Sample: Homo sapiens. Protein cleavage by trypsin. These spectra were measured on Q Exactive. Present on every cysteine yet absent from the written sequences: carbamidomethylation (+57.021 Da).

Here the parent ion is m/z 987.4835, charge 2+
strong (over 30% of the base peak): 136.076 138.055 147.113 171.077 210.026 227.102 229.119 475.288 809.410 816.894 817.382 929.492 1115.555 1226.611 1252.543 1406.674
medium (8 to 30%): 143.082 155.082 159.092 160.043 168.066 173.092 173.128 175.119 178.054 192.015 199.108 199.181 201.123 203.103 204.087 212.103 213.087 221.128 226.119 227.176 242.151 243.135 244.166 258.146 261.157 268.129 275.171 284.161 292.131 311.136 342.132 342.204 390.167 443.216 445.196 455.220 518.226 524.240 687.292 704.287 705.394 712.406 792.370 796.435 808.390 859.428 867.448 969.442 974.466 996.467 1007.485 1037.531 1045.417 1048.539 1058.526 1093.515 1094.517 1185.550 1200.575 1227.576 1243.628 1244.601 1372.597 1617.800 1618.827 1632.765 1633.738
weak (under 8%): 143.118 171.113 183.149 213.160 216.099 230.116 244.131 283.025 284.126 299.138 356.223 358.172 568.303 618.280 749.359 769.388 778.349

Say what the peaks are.
136.076	Imm-Y
147.113	y1
201.123	a2
229.119	b2
258.146	y2-NH3
275.171	y2
284.126	internal GEP
342.132	internal EPD
342.204	b3
390.167	internal PEY
445.196	internal DEIS
475.288	y4
518.226	internal PEYQ
568.303	b5
704.287	internal PEYQGE
808.390	y14-NH3^2
816.894	y14^2
859.428	b7
929.492	y8
1058.526	y9
1115.555	y10
1226.611	y11-NH3
1243.628	y11
1406.674	y12
1632.765	y14

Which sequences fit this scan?
1. IDLPEYQGEPDEISIQK 0.90

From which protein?
Inosine triphosphate pyrophosphatase (ITPA, Q9BY32), residues 40 to 56.

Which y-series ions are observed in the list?
y1, y2, y4, y8, y9, y10, y11, y12 and y14.

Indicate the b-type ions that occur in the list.
b2, b3, b5 and b7.